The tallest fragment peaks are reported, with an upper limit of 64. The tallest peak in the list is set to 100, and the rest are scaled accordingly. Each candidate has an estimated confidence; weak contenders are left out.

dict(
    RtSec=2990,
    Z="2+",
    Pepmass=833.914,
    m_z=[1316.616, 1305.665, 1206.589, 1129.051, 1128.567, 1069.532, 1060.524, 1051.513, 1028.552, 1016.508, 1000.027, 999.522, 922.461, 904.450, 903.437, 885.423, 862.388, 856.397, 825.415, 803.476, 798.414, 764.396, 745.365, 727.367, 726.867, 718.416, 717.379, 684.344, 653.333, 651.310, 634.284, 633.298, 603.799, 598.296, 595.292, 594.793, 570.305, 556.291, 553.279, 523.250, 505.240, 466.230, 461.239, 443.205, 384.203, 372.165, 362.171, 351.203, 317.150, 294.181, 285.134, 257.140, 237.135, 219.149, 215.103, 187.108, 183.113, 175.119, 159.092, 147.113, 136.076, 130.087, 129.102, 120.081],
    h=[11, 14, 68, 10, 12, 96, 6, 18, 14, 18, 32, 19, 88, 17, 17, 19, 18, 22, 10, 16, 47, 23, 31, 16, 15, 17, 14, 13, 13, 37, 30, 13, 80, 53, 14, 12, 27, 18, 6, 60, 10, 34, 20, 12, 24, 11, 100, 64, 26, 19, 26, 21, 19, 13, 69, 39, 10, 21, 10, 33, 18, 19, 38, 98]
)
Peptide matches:
1. DVFVHFSAIQGN[Deamidated]GFK (confidence 99%)
Modifications: deamidation on N12; Monoisotopic mass: 1665.8151 Da; Intensity explained: 77%; Bond coverage: 12 of 14; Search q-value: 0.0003; Observed mass: 1665.813 Da; Stretches of unproven order: D1-V2, S7-A8
Identified fragments: imm F at 120.08 | y1-H2O at 129.10 | y1-NH3 at 130.09 | y1 at 147.11 | a2 at 187.11 | b2 at 215.10 | int. VH at 237.14 | int. HF-CO at 257.14 | int. HF at 285.13 | y2 at 294.18 | y3 at 351.20 | b3 at 362.17 | int. HFS at 372.17 | int. FVH at 384.20 | int. HFSA at 443.21 | b4 at 461.24 | y4 at 466.23 | y5 at 523.25 | a5 at 570.31 | y11-H2O++ at 594.79 | y11-H2O++ M+1 at 595.29 | b5 at 598.30 | y11++ at 603.80 | y6-NH3 at 634.28 | y6 at 651.31 | y12++ at 653.33 | y13++ at 726.87 | y13++ M+1 at 727.37 | b6 at 745.37 | y7 at 764.40 | b8-H2O at 885.42 | b8 at 903.44 | y9-H2O at 904.45 | y9 at 922.46 | y10-H2O at 1051.51 | y10 at 1069.53 | y11 at 1206.59 | y12 at 1305.67 | b12 at 1316.62

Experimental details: The proteins had been digested by trypsin. Data were collected with HCD fragmentation on Q Exactive HF.